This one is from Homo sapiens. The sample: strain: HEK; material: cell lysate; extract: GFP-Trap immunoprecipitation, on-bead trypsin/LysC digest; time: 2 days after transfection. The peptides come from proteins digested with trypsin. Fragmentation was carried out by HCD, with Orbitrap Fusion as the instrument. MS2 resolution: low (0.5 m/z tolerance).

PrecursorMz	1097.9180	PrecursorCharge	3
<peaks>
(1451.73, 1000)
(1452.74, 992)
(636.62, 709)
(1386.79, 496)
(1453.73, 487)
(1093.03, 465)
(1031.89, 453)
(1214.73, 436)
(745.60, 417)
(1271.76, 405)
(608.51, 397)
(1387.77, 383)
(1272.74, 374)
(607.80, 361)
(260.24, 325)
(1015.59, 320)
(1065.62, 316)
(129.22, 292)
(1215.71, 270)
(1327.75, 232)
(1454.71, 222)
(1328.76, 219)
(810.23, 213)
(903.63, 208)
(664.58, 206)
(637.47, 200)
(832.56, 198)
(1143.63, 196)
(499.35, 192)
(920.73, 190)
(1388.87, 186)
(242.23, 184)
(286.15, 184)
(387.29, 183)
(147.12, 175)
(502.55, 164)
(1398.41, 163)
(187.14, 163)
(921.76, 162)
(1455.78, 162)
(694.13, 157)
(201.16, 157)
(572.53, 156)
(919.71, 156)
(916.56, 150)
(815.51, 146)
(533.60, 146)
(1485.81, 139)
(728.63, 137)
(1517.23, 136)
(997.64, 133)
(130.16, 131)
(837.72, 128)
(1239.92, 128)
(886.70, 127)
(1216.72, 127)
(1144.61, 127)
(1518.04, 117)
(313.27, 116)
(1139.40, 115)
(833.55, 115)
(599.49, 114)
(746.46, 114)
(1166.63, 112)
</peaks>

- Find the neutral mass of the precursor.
  Multiplying (m/z − 1.00728) by 3 gives a neutral mass of 3290.732 Da.

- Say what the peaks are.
  147.12 y1 +K, 260.24 y2 +I, 745.60 y6, 832.56 y7 +S, 903.63 y8 +A, 1214.73 y11 +PLT, 1271.76 y12 +G, 636.62 y12^2+, 1386.79 y13 +D, 694.13 y13^2+, 1485.81 y14 +V, 837.72 y16^2+ +ST, 1139.40 y21^2+, 242.23 b2 +KL, 499.35 b4 +QE, 815.51 b7 +STQ, 916.56 b8 +T, 1015.59 b9 +V, 1143.63 b10 +Q, 572.53 b10^2+, 1327.75 b12 +AL, 664.58 b12^2+, 728.63 b13^2+ +Q, 810.23 b14^2+ +Y, 129.22 y1-H2O, 997.64 b9-H2O, 607.80 b11^2+ or y11^2+, 746.46 y6 M+1, 833.55 y7 M+1, 1215.71 y11 M+1, 1272.74 y12 M+1, 1328.76 b12 M+1, 1387.77 y13 M+1

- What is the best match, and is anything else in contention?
  #1 KLQESTQTVQALQYSTVDGPLTASKDLEIK (99%)

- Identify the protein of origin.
  Serine/threonine-protein kinase MRCK alpha (CDC42BPA, Q5VT25), residues 461 to 490.

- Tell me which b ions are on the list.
  b2, b4, b7, b8, b9, b10, b12, b13 and b14.